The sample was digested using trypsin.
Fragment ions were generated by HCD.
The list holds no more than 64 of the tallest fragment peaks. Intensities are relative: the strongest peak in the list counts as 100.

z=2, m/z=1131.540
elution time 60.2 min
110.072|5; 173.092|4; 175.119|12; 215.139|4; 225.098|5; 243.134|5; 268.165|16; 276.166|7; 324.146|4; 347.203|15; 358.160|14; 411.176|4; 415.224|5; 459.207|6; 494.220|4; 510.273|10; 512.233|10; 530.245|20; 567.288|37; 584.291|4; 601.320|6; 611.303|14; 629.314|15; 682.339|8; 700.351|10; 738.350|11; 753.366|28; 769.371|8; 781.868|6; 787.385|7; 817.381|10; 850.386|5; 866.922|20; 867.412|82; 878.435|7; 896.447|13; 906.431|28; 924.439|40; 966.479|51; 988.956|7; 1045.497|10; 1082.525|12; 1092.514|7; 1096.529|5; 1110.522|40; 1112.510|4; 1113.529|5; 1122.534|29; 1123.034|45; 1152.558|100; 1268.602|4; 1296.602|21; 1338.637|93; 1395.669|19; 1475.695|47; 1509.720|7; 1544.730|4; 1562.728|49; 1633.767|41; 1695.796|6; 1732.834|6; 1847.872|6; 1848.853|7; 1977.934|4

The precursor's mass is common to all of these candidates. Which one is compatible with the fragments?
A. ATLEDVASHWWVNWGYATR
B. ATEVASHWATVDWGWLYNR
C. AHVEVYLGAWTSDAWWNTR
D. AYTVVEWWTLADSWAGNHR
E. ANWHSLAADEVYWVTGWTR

Option A, ATLEDVASHWWVNWGYATR. Ion types: b and y; matched: 31 for A, 4 for B, 2 for C, 1 for D and 3 for E.

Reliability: secure, 99%
Peak labels: 110.072 [imm. H], 173.092 [b2], 175.119 [y1], 215.139 [int(TL)], 225.098 [int(SH)], 243.134 [int(LE)], 268.165 [b3-H2O], 276.166 [y2], 324.146 [int(HW)], 347.203 [y3], 358.160 [int(LED)], 411.176 [int(SHW)], 459.207 [int(TLED)], 512.233 [b5-H2O], 530.245 [b5], 567.288 [y5], 601.320 [a6], 611.303 [b6-H2O], 629.314 [b6], 682.339 [b7-H2O], 700.351 [b7], 738.350 [y11^2], 753.366 [y6], 769.371 [b8-H2O], 781.868 [y12^2], 787.385 [b8], 817.381 [y13^2], 850.386 [y7-NH3], 866.922 [y14^2], 867.412 [y7], 896.447 [a9], 906.431 [b9-H2O], 924.439 [b9], 966.479 [y8], 988.956 [y16^2], 1045.497 [y17^2], 1082.525 [a10], 1092.514 [b10-H2O], 1110.522 [b10], 1122.534 [prec-H2O^2], 1123.034 [prec-NH3^2], 1152.558 [y9], 1268.602 [a11], 1296.602 [b11], 1338.637 [y10], 1395.669 [b12], 1475.695 [y11], 1509.720 [b13], 1544.730 [y12-H2O], 1562.728 [y12], 1633.767 [y13], 1695.796 [b14], 1732.834 [y14], 1847.872 [y15]